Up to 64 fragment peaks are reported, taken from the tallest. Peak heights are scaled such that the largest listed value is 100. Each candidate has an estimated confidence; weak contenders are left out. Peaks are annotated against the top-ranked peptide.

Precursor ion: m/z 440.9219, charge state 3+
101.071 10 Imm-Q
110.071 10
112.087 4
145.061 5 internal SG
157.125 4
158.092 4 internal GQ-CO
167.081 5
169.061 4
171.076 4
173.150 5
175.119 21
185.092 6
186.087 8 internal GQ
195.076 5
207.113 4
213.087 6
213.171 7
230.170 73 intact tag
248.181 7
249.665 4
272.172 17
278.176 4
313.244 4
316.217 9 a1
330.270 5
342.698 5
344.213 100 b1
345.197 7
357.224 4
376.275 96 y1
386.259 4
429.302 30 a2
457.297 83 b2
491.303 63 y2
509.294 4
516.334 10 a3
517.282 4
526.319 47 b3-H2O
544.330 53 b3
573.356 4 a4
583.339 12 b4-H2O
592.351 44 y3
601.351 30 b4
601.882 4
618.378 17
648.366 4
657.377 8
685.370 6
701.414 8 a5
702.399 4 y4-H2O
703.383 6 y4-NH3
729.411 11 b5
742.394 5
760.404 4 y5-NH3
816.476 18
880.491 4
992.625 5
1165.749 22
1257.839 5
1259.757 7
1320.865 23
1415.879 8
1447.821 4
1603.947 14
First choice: (tmt)-NLSGQTDK(tmt)
Reliability: 0.99
Runners-up: none
Matched intensity: 70%
Protein match: Alpha-2-macroglobulin-like protein 1 (A2ML1, A8K2U0)
Neutral mass: 1319.744 Da
Order not shown by the fragments: none

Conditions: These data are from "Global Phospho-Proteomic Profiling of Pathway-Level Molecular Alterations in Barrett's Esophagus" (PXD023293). The sample under study is from Homo sapiens. The sample: material: esophageal biopsy; multiplexed: Barrett's esophagus, paired adjacent normal and non-Barrett's control biopsies. Proteolytic enzyme: trypsin. The peptides were measured on Q Exactive HF-X. The software merged each recognised isotope cluster into one peak at charge 1.